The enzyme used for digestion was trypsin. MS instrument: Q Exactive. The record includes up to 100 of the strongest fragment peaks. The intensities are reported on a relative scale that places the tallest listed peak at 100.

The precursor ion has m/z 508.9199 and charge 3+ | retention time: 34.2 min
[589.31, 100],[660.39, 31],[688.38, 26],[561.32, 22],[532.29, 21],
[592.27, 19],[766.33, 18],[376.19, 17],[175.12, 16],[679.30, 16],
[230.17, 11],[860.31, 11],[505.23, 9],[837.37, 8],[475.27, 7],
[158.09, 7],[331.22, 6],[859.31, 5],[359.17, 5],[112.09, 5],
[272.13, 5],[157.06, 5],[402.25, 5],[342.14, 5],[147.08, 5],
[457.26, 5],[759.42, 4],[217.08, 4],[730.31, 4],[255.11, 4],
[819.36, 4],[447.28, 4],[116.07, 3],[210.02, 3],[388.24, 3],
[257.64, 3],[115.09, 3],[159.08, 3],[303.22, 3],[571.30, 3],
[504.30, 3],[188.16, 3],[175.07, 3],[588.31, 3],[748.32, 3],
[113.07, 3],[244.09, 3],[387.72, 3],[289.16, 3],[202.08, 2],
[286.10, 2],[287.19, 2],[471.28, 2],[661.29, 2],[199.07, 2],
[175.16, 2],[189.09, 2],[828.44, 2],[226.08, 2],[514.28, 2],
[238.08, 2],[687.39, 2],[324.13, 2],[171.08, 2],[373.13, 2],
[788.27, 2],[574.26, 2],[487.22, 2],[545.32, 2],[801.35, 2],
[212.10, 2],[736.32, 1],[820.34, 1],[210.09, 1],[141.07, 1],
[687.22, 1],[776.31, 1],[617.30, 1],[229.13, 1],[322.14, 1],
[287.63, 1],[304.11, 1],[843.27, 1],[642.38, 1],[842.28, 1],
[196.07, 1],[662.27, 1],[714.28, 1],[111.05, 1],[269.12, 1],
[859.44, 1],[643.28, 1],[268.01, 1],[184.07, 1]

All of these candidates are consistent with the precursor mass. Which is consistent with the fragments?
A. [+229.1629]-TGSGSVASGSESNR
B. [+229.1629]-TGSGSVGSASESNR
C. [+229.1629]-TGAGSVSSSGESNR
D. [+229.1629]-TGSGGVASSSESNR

[+229.1629]-TGSGGVASSSESNR (D). A count of matched b and y ions gives 10 for A, 9 for B, 7 for C and 15 for D.

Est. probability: 0.99
Fragment ions:
112.09: immonium R-NH3
141.07: internal AS-H2O
147.08: internal SS-CO
157.06: internal SS-H2O
158.09: y1-NH3
159.08: internal AS
175.07: internal SS
175.12: y1
184.07: internal SN-H2O
189.09: internal SE-CO
199.07: internal SE-H2O
202.08: internal SN
217.08: internal SE
230.17: whole tag
272.13: y2-NH3
286.10: internal SSE-H2O
287.63: y5-H2O++
289.16: y2
303.22: a1
304.11: internal SSE
331.22: b1
359.17: y3-NH3
376.19: y3
388.24: b2
447.28: a3
457.26: b3-H2O
475.27: b3
487.22: y4-H2O
504.30: a4
505.23: y4
514.28: b4-H2O
532.29: b4
561.32: a5
571.30: b5-H2O
574.26: y5-H2O
589.31: b5
592.27: y5
660.39: a6
661.29: y6-H2O
662.27: y6-NH3
679.30: y6
688.38: b6
748.32: y7-H2O
759.42: b7
766.33: y7
819.36: y8-H2O
820.34: y8-NH3
828.44: b8-H2O
837.37: y8